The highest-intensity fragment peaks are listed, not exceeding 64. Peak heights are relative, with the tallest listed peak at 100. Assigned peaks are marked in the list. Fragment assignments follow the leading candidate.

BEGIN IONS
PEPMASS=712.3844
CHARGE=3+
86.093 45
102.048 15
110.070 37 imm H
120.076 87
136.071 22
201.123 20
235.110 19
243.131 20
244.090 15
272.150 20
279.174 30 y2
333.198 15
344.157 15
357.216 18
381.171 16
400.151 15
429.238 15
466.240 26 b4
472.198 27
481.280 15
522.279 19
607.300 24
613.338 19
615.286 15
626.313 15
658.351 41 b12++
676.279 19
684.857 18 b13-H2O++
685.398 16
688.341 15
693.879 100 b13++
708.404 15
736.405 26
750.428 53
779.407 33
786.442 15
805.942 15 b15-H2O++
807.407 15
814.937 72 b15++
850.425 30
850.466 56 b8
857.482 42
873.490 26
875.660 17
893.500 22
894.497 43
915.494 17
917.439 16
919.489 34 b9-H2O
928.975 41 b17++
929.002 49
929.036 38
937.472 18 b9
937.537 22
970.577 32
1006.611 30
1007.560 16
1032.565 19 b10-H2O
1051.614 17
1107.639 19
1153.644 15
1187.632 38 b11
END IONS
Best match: ITNHGDLVSLHQALELDFL
Confidence: 0.90
Modified residues: none | Monoisotopic mass: 2134.1059 Da | Error: +11.9 ppm | Source protein: Protein phosphatase EYA3 (EYA3, Q99504) | Protein's organism: Homo sapiens | Measured neutral mass: 2134.131 Da

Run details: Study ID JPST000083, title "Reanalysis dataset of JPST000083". The sample comes from Homo sapiens. The sample: strain: 414C2 induced pluripotent stem cell line; material: cells. The proteins were cleaved with trypsin. Instrument for these spectra: TripleTOF 5600.